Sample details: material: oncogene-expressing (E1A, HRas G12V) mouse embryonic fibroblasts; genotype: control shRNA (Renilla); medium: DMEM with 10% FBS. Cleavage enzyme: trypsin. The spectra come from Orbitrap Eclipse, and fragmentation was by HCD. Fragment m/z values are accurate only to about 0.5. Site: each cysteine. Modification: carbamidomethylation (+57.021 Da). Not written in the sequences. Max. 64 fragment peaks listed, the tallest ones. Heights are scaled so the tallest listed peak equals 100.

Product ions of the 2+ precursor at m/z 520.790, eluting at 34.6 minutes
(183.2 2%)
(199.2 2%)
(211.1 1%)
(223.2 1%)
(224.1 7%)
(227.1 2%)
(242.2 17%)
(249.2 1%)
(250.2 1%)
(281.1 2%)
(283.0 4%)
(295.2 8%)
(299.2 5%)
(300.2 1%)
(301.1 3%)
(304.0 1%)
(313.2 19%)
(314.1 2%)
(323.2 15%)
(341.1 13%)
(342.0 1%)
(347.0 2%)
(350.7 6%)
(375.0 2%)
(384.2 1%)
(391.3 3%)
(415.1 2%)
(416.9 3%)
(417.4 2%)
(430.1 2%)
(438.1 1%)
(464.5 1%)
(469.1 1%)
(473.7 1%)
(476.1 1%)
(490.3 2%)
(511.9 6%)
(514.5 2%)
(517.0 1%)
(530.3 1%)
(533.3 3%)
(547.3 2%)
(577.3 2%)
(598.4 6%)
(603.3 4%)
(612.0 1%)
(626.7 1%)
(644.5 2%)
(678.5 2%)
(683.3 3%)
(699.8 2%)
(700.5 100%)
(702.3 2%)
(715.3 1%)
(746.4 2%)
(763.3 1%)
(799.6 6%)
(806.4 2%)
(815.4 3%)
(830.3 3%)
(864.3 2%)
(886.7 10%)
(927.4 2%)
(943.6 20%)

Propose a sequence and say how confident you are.
PGSVPIVSER 99%

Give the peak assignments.
224.1 -> b3-H2O+, 242.2 -> b3+, 313.2 -> a4+, 323.2 -> b4-H2O+, 341.1 -> b4+, 350.7 -> y6++, 391.3 -> y3+, 511.9 -> parent-H2O++, 533.3 -> b6-H2O+, 603.3 -> y5+, 700.5 -> y6+, 799.6 -> y7+, 886.7 -> y8+, 943.6 -> y9+

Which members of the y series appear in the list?
y3, y5, y6, y7, y8 and y9.

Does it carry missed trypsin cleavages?
It has none.